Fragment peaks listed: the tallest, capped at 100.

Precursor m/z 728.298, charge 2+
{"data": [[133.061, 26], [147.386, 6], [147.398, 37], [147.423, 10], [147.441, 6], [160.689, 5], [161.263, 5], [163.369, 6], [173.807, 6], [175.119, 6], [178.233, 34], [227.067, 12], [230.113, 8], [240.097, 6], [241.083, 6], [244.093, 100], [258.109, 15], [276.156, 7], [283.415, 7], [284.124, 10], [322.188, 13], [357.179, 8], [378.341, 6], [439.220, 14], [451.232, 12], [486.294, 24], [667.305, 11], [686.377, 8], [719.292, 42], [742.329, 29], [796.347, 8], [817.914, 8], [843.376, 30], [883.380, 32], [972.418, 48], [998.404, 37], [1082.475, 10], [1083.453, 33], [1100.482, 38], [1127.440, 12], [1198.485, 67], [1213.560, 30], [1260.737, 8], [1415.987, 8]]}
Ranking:
1. QEAEDSETDEFR (prob. 0.99)
Modifications: none
Backbone bonds with an ion: 9 of 11
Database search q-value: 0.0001
Organism: Trichoplusia ni
Residues the ladder does not order: Q1-E2, T8-D9
What each peak is:
| m/z | ion |
|---|---|
| 175.119 | y1 |
| 322.188 | y2 |
| 451.232 | y3 |
| 667.305 | y5 |
| 796.347 | y6 |
| 883.380 | y7 |
| 998.404 | y8 |
| 1127.440 | y9 |
| 1198.485 | y10 |
| 258.109 | b2 |
| 240.097 | b2-H2O |
| 241.083 | b2-NH3 |
| 230.113 | a2 |
| 719.292 | precursor-H2O 2+ |

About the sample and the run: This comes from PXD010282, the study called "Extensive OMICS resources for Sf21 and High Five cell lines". The study covers Spodoptera frugiperda and Trichoplusia ni. Recorded for this sample: strain: High Five; material: cells; extract: tryptic peptides, high pH reversed-phase prefractionated; method: MaxQuant Andromeda peak list, HCD FTMS. Digestion protease: trypsin. The peak lists were processed by MaxQuant, which moves fragments of known charge to their 1+ m/z.